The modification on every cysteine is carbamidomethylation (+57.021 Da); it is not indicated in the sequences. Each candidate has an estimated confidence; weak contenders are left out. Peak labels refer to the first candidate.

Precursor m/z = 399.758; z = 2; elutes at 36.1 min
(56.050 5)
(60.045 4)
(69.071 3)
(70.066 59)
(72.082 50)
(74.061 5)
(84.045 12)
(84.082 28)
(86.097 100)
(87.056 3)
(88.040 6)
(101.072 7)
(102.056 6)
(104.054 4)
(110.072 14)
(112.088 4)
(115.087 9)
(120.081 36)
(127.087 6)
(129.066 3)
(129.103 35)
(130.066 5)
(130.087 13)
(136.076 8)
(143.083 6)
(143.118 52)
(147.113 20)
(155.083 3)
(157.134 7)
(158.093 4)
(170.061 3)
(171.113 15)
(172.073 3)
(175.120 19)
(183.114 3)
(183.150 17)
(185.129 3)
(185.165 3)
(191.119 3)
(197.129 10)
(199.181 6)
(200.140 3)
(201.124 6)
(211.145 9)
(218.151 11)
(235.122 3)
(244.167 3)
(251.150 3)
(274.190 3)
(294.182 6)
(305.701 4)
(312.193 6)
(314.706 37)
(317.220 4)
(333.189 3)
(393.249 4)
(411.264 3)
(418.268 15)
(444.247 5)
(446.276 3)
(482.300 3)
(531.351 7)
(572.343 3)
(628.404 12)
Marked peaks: 147.113 = y1; 218.151 = y2; 317.220 = y3; 418.268 = y4; 531.351 = y5; 628.404 = y6; 314.706 = y6++; 171.113 = b2; 482.300 = b5; 129.103 = y1-H2O; 130.087 = y1-NH3; 200.140 = y2-H2O; 201.124 = y2-NH3; 305.701 = y6-H2O++; 143.118 = a2; 183.150 = internal-PL-CO; 197.129 = internal-VP; 211.145 = internal-PL; 294.182 = internal-PLT-H2O; 312.193 = internal-PLT; 411.264 = internal-VPLT; 70.066 = Imm-P; 72.082 = Imm-V; 74.061 = Imm-T; 84.082 = Imm-K-NH3; 86.097 = Imm-L/I
Proposed peptide: AVPLTVAK
Confidence: high, 99%
Other candidates: none
Modifications: none | Molecular formula: C37H67N9O10 | Calculated mass: 797.5011 Da | Share of listed intensity explained: 70% | Backbone bonds with an ion: 6 of 7 | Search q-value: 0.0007 | Protein: Target of EGR1 protein 1 (TOE1, Q96GM8) | Taxon: Homo sapiens | Observed mass: 797.501 Da

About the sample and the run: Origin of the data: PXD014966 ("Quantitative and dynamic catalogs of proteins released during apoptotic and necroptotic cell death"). Sampled organism(s): Homo sapiens. Recorded for this sample: time: 1 h; method: label-free. Proteins were cut into peptides with trypsin. Precursors were fragmented using HCD.